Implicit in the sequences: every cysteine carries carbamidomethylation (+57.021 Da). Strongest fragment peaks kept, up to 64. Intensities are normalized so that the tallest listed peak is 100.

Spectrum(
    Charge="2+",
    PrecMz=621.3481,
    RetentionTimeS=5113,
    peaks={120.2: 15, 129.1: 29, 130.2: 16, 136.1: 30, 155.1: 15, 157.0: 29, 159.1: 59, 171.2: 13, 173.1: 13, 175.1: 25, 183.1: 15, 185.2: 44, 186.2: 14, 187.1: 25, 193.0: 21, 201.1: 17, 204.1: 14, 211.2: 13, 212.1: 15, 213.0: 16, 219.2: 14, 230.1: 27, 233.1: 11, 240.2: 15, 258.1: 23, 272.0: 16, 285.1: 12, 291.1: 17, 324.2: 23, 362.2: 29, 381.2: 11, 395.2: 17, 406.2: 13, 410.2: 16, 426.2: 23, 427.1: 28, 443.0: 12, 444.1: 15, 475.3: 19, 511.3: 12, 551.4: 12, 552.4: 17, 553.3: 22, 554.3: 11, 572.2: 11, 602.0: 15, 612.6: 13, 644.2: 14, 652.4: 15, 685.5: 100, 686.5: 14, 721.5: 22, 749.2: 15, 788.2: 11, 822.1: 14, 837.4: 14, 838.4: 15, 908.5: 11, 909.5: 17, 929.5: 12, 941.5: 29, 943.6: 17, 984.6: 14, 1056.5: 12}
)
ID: QEWLPLLASGK
How sure: very high
Other contenders: none
Modified residues: none | Formula: C58H92N14O16 | Monoisotopic mass: 1240.6816 Da | Precursor error: +0.1 ppm | Explained intensity: 38% | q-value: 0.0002 | Residues whose order the peaks leave open: Q1-E2, P5-L6, G10-K11
Ions assigned:
129.1	y1-18
159.1	W immonium
187.1	y2-17
204.1	y2
230.1	a2
240.2	b2-18
258.1	b2
291.1	y3
362.2	y4
426.2	b3-18
427.1	b3-17
444.1	b3
475.3	y5
612.6	p-18(2+)
685.5	y7
686.5	y7 iso1
984.6	y9

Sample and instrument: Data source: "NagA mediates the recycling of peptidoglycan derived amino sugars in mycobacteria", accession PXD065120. The specimen is from Mycolicibacterium smegmatis. The sample: material: whole cells; medium: Middlebrook 7H9; time: mid-exponential phase (OD600 0.8); genotype: nagA deletion mutant. The proteins were cleaved with trypsin. Instrument = Orbitrap Fusion. Fragments were measured at unit resolution, so match them within 0.5 m/z.